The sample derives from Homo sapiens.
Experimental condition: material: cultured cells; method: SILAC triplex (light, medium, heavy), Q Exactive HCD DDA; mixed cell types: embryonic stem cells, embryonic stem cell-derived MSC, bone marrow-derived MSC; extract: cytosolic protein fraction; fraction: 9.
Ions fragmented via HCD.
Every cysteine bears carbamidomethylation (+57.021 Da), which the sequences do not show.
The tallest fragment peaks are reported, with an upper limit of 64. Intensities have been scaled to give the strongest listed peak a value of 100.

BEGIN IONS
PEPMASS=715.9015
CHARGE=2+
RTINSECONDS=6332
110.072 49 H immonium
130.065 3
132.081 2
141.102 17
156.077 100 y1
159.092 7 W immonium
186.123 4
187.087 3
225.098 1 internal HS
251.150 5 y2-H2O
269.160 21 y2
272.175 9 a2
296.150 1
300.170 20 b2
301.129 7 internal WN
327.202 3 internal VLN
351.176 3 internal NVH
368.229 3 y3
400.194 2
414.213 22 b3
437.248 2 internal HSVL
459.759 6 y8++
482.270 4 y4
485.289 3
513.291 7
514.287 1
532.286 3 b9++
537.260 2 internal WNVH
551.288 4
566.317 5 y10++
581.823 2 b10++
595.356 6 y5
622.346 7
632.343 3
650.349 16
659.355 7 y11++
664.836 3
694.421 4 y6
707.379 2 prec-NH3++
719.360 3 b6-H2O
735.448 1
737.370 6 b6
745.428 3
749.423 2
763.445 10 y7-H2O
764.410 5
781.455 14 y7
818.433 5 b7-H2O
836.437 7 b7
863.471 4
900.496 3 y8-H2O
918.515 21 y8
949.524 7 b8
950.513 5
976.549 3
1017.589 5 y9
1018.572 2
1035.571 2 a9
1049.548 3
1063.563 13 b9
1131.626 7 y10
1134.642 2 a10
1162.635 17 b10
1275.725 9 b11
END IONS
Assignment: IWNVHSVLNVLH - 99%
PTMs: none; Elemental formula: C67H103N19O16; Error: +3.8 ppm; Share of listed intensity explained: 80%; Protein match: Eukaryotic translation initiation factor 3 subunit L (EIF3L, Q9Y262); Species: Homo sapiens